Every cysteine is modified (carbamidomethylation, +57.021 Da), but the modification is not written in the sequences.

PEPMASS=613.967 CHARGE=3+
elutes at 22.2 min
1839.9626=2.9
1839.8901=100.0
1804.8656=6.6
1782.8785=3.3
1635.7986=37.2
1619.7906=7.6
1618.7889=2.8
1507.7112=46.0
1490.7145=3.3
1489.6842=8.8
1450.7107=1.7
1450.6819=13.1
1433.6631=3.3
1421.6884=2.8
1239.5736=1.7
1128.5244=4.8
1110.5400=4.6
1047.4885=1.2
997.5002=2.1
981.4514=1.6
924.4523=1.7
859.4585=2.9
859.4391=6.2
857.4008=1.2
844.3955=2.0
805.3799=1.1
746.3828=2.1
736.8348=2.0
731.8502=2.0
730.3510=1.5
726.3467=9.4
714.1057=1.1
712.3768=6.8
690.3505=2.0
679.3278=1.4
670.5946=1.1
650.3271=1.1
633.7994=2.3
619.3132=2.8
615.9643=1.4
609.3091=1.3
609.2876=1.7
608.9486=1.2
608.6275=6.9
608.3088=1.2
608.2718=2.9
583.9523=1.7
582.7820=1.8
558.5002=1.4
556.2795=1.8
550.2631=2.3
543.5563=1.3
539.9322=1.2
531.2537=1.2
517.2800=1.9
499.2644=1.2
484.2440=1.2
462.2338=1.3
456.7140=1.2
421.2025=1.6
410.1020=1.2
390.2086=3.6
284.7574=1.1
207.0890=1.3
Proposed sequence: GFKGPNENHFHINGGSK (very strong)
Cleavages seen: 10 of 16
From protein: Uncharacterized protein (D1632_10705, A0A3M7LBD7)
Residues: 115-131
Protein's organism: Chryseobacterium nematophagum
Measured neutral mass: 1838.879 Da
Peak annotations:
462.23: y5
712.38: y7
859.44: y8
1110.54: y10
1239.57: y11
1450.68: y13
1507.71: y14
1635.80: y15
1782.88: y16
390.21: b4
730.35: b7
844.40: b8
981.45: b9
1128.52: b10
1433.66: y13-NH3
1489.68: y14-H2O
1618.79: y15-NH3
1839.89: prec

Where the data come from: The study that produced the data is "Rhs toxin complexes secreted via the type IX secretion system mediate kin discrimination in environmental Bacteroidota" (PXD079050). The sample was taken from Chryseobacterium nematophagum. Conditions of this sample: material: culture supernatant (secreted proteins); genotype: wild type; time: overnight culture; extract: TCA precipitation. Peptides were produced with trypsin as the protease. MS/MS acquired on timsTOF HT.